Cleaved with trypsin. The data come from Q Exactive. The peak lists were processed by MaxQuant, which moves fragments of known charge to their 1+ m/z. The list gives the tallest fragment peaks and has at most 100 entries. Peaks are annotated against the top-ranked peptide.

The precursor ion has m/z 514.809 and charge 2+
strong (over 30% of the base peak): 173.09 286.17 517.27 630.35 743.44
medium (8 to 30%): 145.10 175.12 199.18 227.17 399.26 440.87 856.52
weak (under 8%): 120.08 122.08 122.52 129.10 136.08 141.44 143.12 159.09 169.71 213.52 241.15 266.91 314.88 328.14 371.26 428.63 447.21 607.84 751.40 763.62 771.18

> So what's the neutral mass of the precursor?
1027.603 Da, where the mass equals 2 times (m/z − 1.00728).

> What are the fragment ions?
175.12 (y1 +R), 517.27 (y5), 630.35 (y6 +L), 743.44 (y7 +L), 856.52 (y8 +L), 173.09 (b2 +TA), 286.17 (b3 +L), 399.26 (b4 +L), 145.10 (a2), 371.26 (a4), 199.18 (int LL-CO), 227.17 (int LL)

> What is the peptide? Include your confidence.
{"TALLLGAVDR": "confident"}

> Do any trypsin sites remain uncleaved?
Missed sites: 0.

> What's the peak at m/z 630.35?
What appears at m/z 630.35 is y6, namely the last 6 residues (LGAVDR), charge 1+.